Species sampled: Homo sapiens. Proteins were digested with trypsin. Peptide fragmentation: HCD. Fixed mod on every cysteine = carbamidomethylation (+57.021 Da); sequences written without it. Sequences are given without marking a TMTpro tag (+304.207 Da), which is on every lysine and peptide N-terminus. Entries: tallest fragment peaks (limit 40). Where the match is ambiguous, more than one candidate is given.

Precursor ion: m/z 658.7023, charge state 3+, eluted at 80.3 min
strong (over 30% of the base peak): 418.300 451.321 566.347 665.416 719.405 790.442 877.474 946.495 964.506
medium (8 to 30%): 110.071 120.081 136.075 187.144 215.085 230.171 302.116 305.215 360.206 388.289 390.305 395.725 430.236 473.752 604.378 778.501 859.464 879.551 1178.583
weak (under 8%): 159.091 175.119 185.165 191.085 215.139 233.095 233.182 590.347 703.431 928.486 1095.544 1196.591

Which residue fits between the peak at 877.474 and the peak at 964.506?
Between the peaks lies a gap of 87.032, matching serine (S), for which the residue mass is 87.032.

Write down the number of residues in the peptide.
Number of residues: 12.

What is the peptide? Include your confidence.
1. IWDASSMTLVDK | 99%

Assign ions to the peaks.
y1 451.321; y2 566.347; y3 665.416; y4 778.501; y5 879.551; b1 418.300; b2 604.378; b3 719.405; b4 790.442; b5 877.474; b6 964.506; b7 1095.544; b8 1196.591; b5-H2O 859.464; b6-H2O 946.495; b8-H2O 1178.583; a1 390.305; int. TL-CO 187.144; int. MT-H2O 215.085; int. TL 215.139; int. MT 233.095; int. WD 302.116; imm(W) 159.091; intact tag 305.215

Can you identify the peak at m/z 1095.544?
The identity of the m/z 1095.544 peak is b7: the first 7 residues (IWDASSM), charge 1+.

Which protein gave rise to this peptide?
Protein NEDD1 (NEDD1, Q8NHV4), residues 16 to 27.

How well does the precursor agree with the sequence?
Using the theoretical m/z of 658.7002, one obtains an error of +3.1 ppm.